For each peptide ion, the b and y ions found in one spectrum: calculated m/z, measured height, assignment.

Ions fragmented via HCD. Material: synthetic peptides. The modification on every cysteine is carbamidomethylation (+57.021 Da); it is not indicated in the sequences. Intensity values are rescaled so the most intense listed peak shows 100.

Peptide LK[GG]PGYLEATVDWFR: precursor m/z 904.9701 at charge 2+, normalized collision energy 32
x = 175.119 RelativeIntensity = 5 annotation = y1 / x = 322.187 RelativeIntensity = 2 annotation = y2 / x = 356.229 RelativeIntensity = 12 annotation = b2 / x = 508.267 RelativeIntensity = 21 annotation = y3
x = 623.294 RelativeIntensity = 3 annotation = y4 / x = 722.362 RelativeIntensity = 3 annotation = y5 / x = 727.359 RelativeIntensity = 11 annotation = y12++ / x = 823.410 RelativeIntensity = 7 annotation = y6
x = 848.428 RelativeIntensity = 3 annotation = y13++ / x = 894.447 RelativeIntensity = 15 annotation = y7 / x = 1023.489 RelativeIntensity = 15 annotation = y8 / x = 1136.573 RelativeIntensity = 10 annotation = y9
x = 1299.637 RelativeIntensity = 3 annotation = y10 / x = 1356.658 RelativeIntensity = 7 annotation = y11 / x = 1453.711 RelativeIntensity = 100 annotation = y12

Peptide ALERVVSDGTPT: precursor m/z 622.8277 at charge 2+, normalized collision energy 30
x = 120.066 RelativeIntensity = 2 annotation = y1 / x = 217.118 RelativeIntensity = 100 annotation = y2 / x = 318.166 RelativeIntensity = 1 annotation = y3 / x = 470.272 RelativeIntensity = 1 annotation = b4
x = 569.341 RelativeIntensity = 1 annotation = b5 / x = 668.409 RelativeIntensity = 5 annotation = b6 / x = 755.441 RelativeIntensity = 2 annotation = b7 / x = 870.468 RelativeIntensity = 6 annotation = b8
x = 927.489 RelativeIntensity = 4 annotation = b9 / x = 1028.537 RelativeIntensity = 36 annotation = b10

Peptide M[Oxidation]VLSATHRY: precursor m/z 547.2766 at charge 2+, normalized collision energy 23
x = 182.081 RelativeIntensity = 16 annotation = y1 / x = 247.111 RelativeIntensity = 60 annotation = b2 / x = 338.182 RelativeIntensity = 10 annotation = y2 / x = 360.195 RelativeIntensity = 42 annotation = b3
x = 424.225 RelativeIntensity = 16 annotation = y7++ / x = 447.227 RelativeIntensity = 9 annotation = b4 / x = 456.740 RelativeIntensity = 27 annotation = b8++ / x = 475.241 RelativeIntensity = 14 annotation = y3
x = 518.264 RelativeIntensity = 3 annotation = b5 / x = 576.289 RelativeIntensity = 23 annotation = y4 / x = 619.312 RelativeIntensity = 5 annotation = b6 / x = 647.326 RelativeIntensity = 21 annotation = y5
x = 734.358 RelativeIntensity = 96 annotation = y6 / x = 756.371 RelativeIntensity = 5 annotation = b7 / x = 847.442 RelativeIntensity = 100 annotation = y7 / x = 946.510 RelativeIntensity = 6 annotation = y8

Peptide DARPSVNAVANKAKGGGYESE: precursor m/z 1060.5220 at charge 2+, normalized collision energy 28
x = 711.894 RelativeIntensity = 14 annotation = b14++ / x = 826.358 RelativeIntensity = 29 annotation = y8 / x = 878.958 RelativeIntensity = 29 annotation = b18++ / x = 897.395 RelativeIntensity = 14 annotation = y9
x = 910.474 RelativeIntensity = 14 annotation = b9 / x = 943.479 RelativeIntensity = 57 annotation = b19++ / x = 986.995 RelativeIntensity = 29 annotation = b20++ / x = 1003.008 RelativeIntensity = 100 annotation = y20++

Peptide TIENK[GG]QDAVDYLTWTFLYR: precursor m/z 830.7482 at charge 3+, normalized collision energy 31
x = 175.119 RelativeIntensity = 8 annotation = y1 / x = 215.139 RelativeIntensity = 24 annotation = b2 / x = 338.182 RelativeIntensity = 13 annotation = y2 / x = 344.182 RelativeIntensity = 6 annotation = b3
x = 443.235 RelativeIntensity = 2 annotation = y6++ / x = 451.266 RelativeIntensity = 11 annotation = y3 / x = 458.225 RelativeIntensity = 3 annotation = b4 / x = 472.228 RelativeIntensity = 2 annotation = b7++
x = 493.758 RelativeIntensity = 3 annotation = y7++ / x = 507.746 RelativeIntensity = 6 annotation = b8++ / x = 557.280 RelativeIntensity = 5 annotation = b9++ / x = 598.335 RelativeIntensity = 32 annotation = y4
x = 614.794 RelativeIntensity = 13 annotation = b10++ / x = 696.326 RelativeIntensity = 7 annotation = b11++ / x = 699.382 RelativeIntensity = 57 annotation = y5 / x = 752.868 RelativeIntensity = 1 annotation = b12++
x = 803.391 RelativeIntensity = 5 annotation = b13++ / x = 828.421 RelativeIntensity = 5 annotation = b6 / x = 885.462 RelativeIntensity = 63 annotation = y6 / x = 943.448 RelativeIntensity = 6 annotation = b7
x = 986.509 RelativeIntensity = 100 annotation = y7 / x = 1014.485 RelativeIntensity = 16 annotation = b8 / x = 1074.031 RelativeIntensity = 1 annotation = y16++ / x = 1099.594 RelativeIntensity = 24 annotation = y8
x = 1113.553 RelativeIntensity = 7 annotation = b9 / x = 1138.553 RelativeIntensity = 2 annotation = y17++ / x = 1228.580 RelativeIntensity = 11 annotation = b10 / x = 1262.657 RelativeIntensity = 11 annotation = y9
x = 1377.684 RelativeIntensity = 17 annotation = y10 / x = 1391.644 RelativeIntensity = 5 annotation = b11 / x = 1476.752 RelativeIntensity = 3 annotation = y11 / x = 1504.728 RelativeIntensity = 2 annotation = b12
x = 1547.789 RelativeIntensity = 1 annotation = y12 / x = 1662.816 RelativeIntensity = 1 annotation = y13

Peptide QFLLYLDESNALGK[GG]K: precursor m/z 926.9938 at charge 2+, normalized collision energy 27
x = 147.113 RelativeIntensity = 5 annotation = y1 / x = 276.134 RelativeIntensity = 41 annotation = b2 / x = 389.218 RelativeIntensity = 66 annotation = b3 / x = 446.272 RelativeIntensity = 28 annotation = y3
x = 502.302 RelativeIntensity = 24 annotation = b4 / x = 559.356 RelativeIntensity = 13 annotation = y4 / x = 594.815 RelativeIntensity = 2 annotation = y10++ / x = 630.393 RelativeIntensity = 10 annotation = y5
x = 665.366 RelativeIntensity = 13 annotation = b5 / x = 676.346 RelativeIntensity = 9 annotation = y11++ / x = 732.888 RelativeIntensity = 6 annotation = y12++ / x = 744.436 RelativeIntensity = 11 annotation = y6
x = 778.450 RelativeIntensity = 8 annotation = b6 / x = 789.430 RelativeIntensity = 13 annotation = y13++ / x = 831.468 RelativeIntensity = 21 annotation = y7 / x = 862.965 RelativeIntensity = 3 annotation = y14++
x = 893.477 RelativeIntensity = 4 annotation = b7 / x = 960.511 RelativeIntensity = 30 annotation = y8 / x = 1022.519 RelativeIntensity = 4 annotation = b8 / x = 1075.538 RelativeIntensity = 84 annotation = y9
x = 1188.622 RelativeIntensity = 89 annotation = y10 / x = 1294.631 RelativeIntensity = 3 annotation = b11 / x = 1351.685 RelativeIntensity = 100 annotation = y11 / x = 1464.737 RelativeIntensity = 41 annotation = b13
x = 1577.853 RelativeIntensity = 17 annotation = y13